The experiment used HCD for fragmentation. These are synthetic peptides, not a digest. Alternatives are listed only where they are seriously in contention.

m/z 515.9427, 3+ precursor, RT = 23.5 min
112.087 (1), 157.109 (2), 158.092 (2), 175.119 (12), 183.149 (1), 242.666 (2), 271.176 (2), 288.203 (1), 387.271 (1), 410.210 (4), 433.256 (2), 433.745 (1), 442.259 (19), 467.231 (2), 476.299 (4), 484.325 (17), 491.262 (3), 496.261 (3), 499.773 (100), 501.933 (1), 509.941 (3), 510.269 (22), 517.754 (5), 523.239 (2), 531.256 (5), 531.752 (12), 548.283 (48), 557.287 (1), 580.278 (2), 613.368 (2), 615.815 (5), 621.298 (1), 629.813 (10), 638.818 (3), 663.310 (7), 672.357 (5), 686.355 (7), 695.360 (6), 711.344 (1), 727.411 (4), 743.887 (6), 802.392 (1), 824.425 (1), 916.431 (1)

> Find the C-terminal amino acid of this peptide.
Arginine, i.e. R.

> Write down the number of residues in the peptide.
It contains 12 residues.

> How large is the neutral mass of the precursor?
1544.806 Da = 3 × (m/z − 1.00728).

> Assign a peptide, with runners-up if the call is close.
  RLYDDRNEPVLR [0.99]

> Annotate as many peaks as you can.
- imm R-NH3, 112.087
- y(1)-H2O, 157.109
- y(1)-NH3, 158.092
- y(1), 175.119
- y(4)++, 242.666
- y(2)-NH3, 271.176
- y(2), 288.203
- y(3), 387.271
- b(6)++, 410.210
- b(3), 433.256
- y(7)-NH3++, 433.745
- y(7)++, 442.259
- b(7)++, 467.231
- y(4), 484.325
- y(8)-NH3++, 491.262
- y(8)++, 499.773
- p-H2O+++, 509.941
- p-NH3+++, 510.269
- b(8)-NH3++, 523.239
- b(4)-NH3, 531.256
- b(8)++, 531.752
- b(4), 548.283
- y(9)++, 557.287
- b(9)++, 580.278
- y(5), 613.368
- b(10)-NH3++, 621.298
- b(10)++, 629.813
- y(10)++, 638.818
- b(5), 663.310
- b(11)++, 686.355
- y(11)++, 695.360
- y(6), 727.411
- b(6)-NH3, 802.392
- b(7)-NH3, 916.431

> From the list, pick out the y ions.
y1, y2, y3, y4, y5, y6, y7, y8, y9, y10 and y11.

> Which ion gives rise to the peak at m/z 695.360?
The signal at m/z 695.360 is annotated y(11)++: the last 11 residues (LYDDRNEPVLR), charge 2+.

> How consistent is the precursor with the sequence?
Calculated m/z: 515.9426; error: +0.2 ppm.

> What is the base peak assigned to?
m/z 499.773, ion y(8)++, the last 8 residues (DRNEPVLR), charge 2+.